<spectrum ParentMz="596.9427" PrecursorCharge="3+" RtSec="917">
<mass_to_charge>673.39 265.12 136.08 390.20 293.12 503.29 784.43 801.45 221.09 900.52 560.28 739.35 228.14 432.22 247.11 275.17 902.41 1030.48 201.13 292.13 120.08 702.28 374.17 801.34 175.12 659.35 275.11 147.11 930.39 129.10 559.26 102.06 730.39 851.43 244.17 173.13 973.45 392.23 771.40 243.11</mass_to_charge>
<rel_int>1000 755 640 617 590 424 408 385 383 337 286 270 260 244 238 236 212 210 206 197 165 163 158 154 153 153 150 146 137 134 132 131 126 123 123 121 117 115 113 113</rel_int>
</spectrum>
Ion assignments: y(1) +R (175.12); y(4) +AAD (432.22); y(5) +Q (560.28); y(6) +V (659.35); y(7) +A (730.39); b(6) (702.28); b(7) +V (801.34); b(8) +E (930.39); a(1) (102.06)
Interpretation: EGREDDVEEAVQAADR
Confidence: probable, 90%
Modified residues: none
Molecular formula: C70H113N23O32
Precursor error: +7.9 ppm
Share of listed intensity explained: 15%
Cleavages seen: 8 of 15
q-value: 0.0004
Organism: Saccharomyces cerevisiae
Observed mass: 1787.806 Da
Peptide ends: one end was not made by the enzyme
Residues the ladder does not order: E1-D6, A13-D15

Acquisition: Sampled organism(s): Saccharomyces cerevisiae. The sample: method: nano C18 LC, Orbitrap Fusion DDA, label-free. The proteins underwent trypsin digestion. Which fragmentation method? HCD.